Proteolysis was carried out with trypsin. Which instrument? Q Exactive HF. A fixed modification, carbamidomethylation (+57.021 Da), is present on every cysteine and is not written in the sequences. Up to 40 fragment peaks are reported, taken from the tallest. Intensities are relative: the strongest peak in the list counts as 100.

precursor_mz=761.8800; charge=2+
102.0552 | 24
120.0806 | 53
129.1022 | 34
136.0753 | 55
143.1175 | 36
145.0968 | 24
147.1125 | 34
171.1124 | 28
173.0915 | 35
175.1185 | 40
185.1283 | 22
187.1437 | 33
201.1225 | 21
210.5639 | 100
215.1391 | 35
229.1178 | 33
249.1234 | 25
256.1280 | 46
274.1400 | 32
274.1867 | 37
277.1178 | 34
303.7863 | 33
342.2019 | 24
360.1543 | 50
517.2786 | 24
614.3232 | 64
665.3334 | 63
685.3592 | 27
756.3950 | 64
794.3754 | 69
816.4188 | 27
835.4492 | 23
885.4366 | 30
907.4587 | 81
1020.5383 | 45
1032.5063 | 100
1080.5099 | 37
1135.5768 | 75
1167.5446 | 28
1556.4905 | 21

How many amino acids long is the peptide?
It has 13 residues.

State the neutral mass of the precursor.
1521.745 Da, calculated as (m/z − 1.00728) × 2.

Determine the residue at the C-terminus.
Arginine [R].

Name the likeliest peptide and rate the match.
EFTIFEAAPQDVR
Match confidence: 0.99

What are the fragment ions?
102.0552 = a1; 120.0806 = immonium F; 175.1185 = y1; 249.1234 = a2; 274.1867 = y2; 277.1178 = b2; 360.1543 = b3-H2O; 614.3232 = y5; 685.3592 = y6; 756.3950 = y7; 885.4366 = y8; 1032.5063 = y9

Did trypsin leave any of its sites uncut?
No, none.

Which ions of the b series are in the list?
b2.

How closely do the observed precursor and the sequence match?
The calculated m/z is 761.8805, so the error is -0.6 ppm.

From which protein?
Serine/threonine-protein phosphatase (LOC116287271, A0A6P8HBC2, Actinia tenebrosa), residues 282 to 294.